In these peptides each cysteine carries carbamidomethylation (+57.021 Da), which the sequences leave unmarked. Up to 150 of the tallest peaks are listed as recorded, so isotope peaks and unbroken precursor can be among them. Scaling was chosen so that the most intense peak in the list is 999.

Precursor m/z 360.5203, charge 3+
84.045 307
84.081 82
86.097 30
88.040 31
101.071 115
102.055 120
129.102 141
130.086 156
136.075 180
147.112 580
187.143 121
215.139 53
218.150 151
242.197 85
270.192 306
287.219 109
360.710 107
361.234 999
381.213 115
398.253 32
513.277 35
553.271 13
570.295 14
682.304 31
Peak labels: 147.112 y1 +K; 218.150 y2 +A; 381.213 y3 +Y; 682.304 y6 +DGE; 270.192 b2 +RI; 398.253 b3 +Q; 513.277 b4 +D; 570.295 b5 +G; 129.102 y1-18; 130.086 y1-17; 553.271 b5-17; 242.197 a2; 84.045 immonium E-18; 84.081 immonium K-17; 86.097 immonium L/I; 88.040 immonium D; 101.071 immonium Q; 102.055 immonium E; 136.075 immonium Y
Proposed sequence: RIQDGEYAK [0.99]
Modified residues: none; Calculated monoisotopic mass: 1078.5407 Da; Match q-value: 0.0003; Protein match: Ketol-acid reductoisomerase (NADP(+)) (ilvC, Q88DZ0); Residues: 280-288; Organism: Pseudomonas putida; Observed mass: 1078.539 Da; Order not shown by the fragments: R1-I2

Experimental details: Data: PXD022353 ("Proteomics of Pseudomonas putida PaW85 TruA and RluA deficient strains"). organism=Pseudomonas putida KT2440. Recorded for this sample: strain: PaW85 (KT2440 isogenic); material: whole cells; genotype: rluA deletion; medium: M9 glucose + casamino acids; time: mid-log phase. Proteins were subjected to digestion with trypsin. Note that the instrument was LTQ Orbitrap XL.